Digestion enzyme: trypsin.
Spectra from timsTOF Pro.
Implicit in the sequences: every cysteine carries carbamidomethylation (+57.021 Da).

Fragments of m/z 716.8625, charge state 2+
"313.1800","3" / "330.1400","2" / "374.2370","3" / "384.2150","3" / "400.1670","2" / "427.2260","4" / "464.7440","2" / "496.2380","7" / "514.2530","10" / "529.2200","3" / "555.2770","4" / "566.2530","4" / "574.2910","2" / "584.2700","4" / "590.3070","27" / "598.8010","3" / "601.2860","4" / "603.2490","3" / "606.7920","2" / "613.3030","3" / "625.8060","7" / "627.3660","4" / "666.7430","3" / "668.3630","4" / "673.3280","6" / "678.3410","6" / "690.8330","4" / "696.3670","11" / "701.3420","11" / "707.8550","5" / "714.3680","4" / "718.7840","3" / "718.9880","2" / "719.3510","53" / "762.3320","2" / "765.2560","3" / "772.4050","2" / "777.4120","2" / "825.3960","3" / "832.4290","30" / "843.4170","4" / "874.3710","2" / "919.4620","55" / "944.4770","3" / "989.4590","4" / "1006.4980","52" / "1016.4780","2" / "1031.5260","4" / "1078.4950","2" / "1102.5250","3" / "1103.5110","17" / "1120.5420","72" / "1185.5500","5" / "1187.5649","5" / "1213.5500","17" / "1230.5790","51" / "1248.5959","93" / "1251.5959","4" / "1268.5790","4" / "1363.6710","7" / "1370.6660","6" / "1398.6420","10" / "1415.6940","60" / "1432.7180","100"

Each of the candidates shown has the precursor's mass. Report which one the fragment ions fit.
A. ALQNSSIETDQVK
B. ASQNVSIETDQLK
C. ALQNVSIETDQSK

A: ALQNSSIETDQVK. Looking at matched b and y ions, we get 15 for A, 0 for B and 4 for C.

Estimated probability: 0.99
Assignments: 313.18 b3 | 330.14 int(QNS) | 374.24 y3 | 427.23 b4 | 496.24 b5-H2O | 514.25 b5 | 584.27 b6-NH3 | 590.31 y5 | 601.29 b6 | 696.37 b7-H2O | 701.34 y6-H2O | 707.86 prec-H2O++ | 714.37 b7 | 719.35 y6 | 825.40 b8-H2O | 832.43 y7 | 843.42 b8 | 919.46 y8 | 944.48 b9 | 989.46 y9-NH3 | 1006.50 y9 | 1102.53 y10-H2O | 1103.51 y10-NH3 | 1120.54 y10 | 1187.56 b11 | 1230.58 y11-H2O | 1248.60 y11 | 1268.58 b12-H2O | 1432.72 prec